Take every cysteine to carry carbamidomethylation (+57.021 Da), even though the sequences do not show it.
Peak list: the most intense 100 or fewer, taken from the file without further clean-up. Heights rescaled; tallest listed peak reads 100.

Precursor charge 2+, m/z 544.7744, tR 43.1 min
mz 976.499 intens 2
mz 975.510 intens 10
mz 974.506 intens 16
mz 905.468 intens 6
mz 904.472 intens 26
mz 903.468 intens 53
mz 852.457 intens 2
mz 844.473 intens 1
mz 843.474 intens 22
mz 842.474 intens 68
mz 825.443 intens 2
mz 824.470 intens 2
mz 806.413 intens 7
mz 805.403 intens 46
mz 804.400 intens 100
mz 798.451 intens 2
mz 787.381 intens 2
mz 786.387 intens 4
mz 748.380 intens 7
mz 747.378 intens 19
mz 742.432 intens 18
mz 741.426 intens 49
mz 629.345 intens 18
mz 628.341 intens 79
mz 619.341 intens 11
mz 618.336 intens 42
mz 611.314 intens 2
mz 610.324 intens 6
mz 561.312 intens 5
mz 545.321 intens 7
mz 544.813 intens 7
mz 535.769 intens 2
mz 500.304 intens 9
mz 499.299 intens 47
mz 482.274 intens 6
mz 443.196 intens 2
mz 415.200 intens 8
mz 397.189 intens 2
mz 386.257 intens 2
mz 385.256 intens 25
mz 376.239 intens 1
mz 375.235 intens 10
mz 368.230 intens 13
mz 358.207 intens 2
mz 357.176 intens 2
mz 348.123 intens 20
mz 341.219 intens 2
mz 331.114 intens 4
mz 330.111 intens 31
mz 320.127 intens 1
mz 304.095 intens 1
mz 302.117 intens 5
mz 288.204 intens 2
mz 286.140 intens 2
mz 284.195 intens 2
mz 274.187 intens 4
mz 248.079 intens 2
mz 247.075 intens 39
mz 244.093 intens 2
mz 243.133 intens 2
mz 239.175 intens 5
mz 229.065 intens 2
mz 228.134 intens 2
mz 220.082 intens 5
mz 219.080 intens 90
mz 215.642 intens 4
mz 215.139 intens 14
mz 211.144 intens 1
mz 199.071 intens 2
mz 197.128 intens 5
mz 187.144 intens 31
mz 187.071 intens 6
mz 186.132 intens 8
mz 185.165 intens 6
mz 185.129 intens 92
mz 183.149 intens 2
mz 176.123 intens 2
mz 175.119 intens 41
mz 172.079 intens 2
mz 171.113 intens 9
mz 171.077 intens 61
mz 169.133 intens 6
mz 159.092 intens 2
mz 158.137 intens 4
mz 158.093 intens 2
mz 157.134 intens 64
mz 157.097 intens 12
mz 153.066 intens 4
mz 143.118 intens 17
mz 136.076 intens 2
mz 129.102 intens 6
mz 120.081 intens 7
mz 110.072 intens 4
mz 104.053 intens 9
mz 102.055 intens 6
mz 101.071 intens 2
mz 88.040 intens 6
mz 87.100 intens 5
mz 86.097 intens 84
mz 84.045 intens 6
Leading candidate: DMTLENPIR, 0.99
Modifications: none
Chemical formula: C45H77N13O16S
Precursor mass error: +1.0 ppm
Matched intensity: 51%
Protein match: Pup--protein ligase (pafA, Q0RLT2)
Protein's organism: Frankia alni
Observed mass: 1087.534 Da
Annotated peaks: imm E-H2O at 84.045, imm L/I at 86.097, imm L/I 13C at 87.100, a1 at 88.040, imm E at 102.055, imm M at 104.053, y1-NH3 at 158.093, y1 at 175.119, y1 13C at 176.123, internal-PI-CO at 183.149, internal-TL-CO at 187.144, internal-TL-H2O at 197.128, internal-PI at 211.144, internal-TL at 215.139, a2 at 219.080, a2 13C at 220.082, b2-H2O at 229.065, internal-LE at 243.133, internal-EN at 244.093, b2 at 247.075, b2 13C at 248.079, y2 at 288.204, a3 at 320.127, b3-H2O at 330.111, b3-H2O 13C at 331.114, b3 at 348.123, internal-LEN at 357.176, y3-NH3 at 368.230, y3 at 385.256, y3 13C at 386.257, b4-H2O at 443.196, y4-NH3 at 482.274, y4 at 499.299, y4 13C at 500.304, precursor-H2O²⁺ at 535.769, y5-NH3 at 611.314, y5 at 628.341, y5 13C at 629.345, y6 at 741.426, y6 13C at 742.432, y7-H2O at 824.470, y7-NH3 at 825.443, y7 at 842.474, y7 13C at 843.474, y7 13C2 at 844.473

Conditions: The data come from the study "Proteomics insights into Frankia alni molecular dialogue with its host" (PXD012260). Sample origin: Frankia alni ACN14a. Conditions of this sample: strain: ACN14a. The protease here was trypsin. Acquired on Q Exactive.